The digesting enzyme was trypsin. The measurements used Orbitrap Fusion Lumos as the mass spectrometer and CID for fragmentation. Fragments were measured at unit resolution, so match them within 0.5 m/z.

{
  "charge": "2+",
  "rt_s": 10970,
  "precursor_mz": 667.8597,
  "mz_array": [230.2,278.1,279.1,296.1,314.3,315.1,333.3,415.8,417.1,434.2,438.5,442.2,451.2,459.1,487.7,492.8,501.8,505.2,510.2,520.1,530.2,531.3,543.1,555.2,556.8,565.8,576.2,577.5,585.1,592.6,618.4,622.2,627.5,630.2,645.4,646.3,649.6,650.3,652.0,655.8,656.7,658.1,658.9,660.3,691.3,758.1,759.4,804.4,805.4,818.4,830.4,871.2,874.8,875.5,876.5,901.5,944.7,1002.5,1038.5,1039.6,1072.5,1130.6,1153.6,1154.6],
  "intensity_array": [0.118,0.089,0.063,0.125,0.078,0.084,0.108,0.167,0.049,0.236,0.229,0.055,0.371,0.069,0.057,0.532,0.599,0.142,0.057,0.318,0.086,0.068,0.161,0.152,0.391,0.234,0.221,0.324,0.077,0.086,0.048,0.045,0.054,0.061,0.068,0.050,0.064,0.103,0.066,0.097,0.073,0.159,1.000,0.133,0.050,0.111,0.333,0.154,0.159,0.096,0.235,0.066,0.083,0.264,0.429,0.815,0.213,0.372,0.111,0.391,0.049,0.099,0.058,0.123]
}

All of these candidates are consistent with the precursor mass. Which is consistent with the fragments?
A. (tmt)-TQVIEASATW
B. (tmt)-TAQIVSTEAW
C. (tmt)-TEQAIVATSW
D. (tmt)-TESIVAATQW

D fits best. For the b and y ions, the match counts are 4 for A, 3 for B, 4 for C and 11 for D.

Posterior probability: 99%
Ion assignments: 333.3 -> y2, 434.2 -> y3, 505.2 -> y4, 576.2 -> y5, 875.5 -> y8, 660.3 -> b4, 759.4 -> b5, 830.4 -> b6, 901.5 -> b7, 1002.5 -> b8, 1130.6 -> b9, 315.1 -> y2-H2O, 417.1 -> y3-NH3, 442.2 -> b2-H2O, 530.2 -> b3-NH3, 658.9 -> p-H2O++